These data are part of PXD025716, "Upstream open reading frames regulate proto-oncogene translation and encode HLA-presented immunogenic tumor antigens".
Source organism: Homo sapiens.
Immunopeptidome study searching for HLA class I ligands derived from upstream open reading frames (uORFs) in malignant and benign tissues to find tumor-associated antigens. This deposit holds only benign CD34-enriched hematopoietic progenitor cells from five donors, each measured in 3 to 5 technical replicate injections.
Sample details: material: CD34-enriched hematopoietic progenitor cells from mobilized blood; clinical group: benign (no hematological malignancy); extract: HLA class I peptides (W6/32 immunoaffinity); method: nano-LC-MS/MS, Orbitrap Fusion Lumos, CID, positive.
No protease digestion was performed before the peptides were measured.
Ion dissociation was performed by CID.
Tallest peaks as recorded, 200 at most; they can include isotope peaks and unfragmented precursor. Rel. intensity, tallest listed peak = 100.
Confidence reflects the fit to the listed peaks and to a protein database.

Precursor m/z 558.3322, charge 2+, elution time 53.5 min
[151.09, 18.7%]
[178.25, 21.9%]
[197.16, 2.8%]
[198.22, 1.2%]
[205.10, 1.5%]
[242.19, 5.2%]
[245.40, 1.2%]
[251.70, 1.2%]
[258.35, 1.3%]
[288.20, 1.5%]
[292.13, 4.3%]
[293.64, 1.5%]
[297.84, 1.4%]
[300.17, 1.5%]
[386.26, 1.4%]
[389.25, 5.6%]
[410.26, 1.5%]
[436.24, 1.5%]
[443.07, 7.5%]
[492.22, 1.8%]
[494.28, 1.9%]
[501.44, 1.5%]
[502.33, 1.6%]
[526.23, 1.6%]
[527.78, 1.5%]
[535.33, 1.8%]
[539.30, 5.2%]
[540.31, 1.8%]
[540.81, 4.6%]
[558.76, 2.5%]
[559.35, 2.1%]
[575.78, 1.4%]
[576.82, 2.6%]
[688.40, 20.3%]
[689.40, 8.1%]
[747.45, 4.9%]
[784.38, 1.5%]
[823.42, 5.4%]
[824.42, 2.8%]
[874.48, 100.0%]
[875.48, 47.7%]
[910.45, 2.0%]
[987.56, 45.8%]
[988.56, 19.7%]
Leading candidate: KIWEGLTLR
Confidence: 0.99
Monoisotopic mass: 1114.6499 Da
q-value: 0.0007
Taxon: Homo sapiens
Labelled peaks: 242.19 [b2] | 288.20 [y2] | 300.17 [internal IW] | 389.25 [y3] | 410.26 [b3-H2O] | 494.28 [y8++] | 502.33 [y4] | 539.30 [b4-H2O] | 688.40 [y6] | 689.40 [y6 iso1] | 874.48 [y7] | 875.48 [y7 iso1] | 987.56 [y8] | 988.56 [y8 iso1]